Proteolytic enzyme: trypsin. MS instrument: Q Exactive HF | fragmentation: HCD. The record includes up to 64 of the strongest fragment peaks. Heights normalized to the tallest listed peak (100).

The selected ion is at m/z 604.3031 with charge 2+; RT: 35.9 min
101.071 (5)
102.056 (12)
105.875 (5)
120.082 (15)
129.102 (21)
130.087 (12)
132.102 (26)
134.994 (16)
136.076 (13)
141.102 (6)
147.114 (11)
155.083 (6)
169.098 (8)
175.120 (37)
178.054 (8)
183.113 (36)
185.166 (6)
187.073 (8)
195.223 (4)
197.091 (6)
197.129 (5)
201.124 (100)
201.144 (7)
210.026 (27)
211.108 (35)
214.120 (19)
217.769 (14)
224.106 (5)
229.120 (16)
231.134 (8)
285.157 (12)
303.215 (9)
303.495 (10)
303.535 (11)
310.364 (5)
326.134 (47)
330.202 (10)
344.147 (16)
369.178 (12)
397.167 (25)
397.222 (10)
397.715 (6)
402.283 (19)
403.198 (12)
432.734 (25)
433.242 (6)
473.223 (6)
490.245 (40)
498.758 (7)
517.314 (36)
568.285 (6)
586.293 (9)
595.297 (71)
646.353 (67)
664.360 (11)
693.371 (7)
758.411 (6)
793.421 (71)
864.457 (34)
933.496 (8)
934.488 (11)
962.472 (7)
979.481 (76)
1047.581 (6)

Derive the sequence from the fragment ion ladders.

The precursor appears at m/z 604.3031 with charge 2+; its neutral mass is 1206.592 Da.

Series: y; read from: C-terminus; start: water plus a proton (19.018):
y1 175.120: +156.102 = R
y2 303.215: +128.095 = K
y3 402.283: +99.068 = V
y4 517.314: +115.031 = D
y5 646.353: +129.039 = E
y6 793.421: +147.068 = F
y7 864.457: +71.036 = A
y8 979.481: +115.024 = D
Step from the final y ion to the whole peptide (MH+): 228.12 = perhaps D + L/I, or E + V (order unknown)

The b series is read from the N-terminus and starts from a proton (1.007):
b2 229.120: +228.113 = perhaps D + L/I, or E + V, or M + P (order unknown)
b3 344.147: +115.027 = D

Combined: {228.113}DAFEDVKR. These steps give only the mass of each gap.

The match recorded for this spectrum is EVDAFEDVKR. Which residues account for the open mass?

EV accounts for the 228.113 gap (calc. 228.111).
Peptide mass: 1206.588 Da (calculated).

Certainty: 99%
Fragment ions: y1 (175.120); y2 (303.215); y3 (402.283); y4 (517.314); y5 (646.353); y6 (793.421); y7 (864.457); y7++ (432.734); y8 (979.481); y8++ (490.245); b2 (229.120); b3 (344.147); y8-NH3 (962.472); b2-H2O (211.108); b3-H2O (326.134); a1 (102.056); a2 (201.124); precursor-H2O++ (595.297); int DA (187.073); Imm-F (120.082)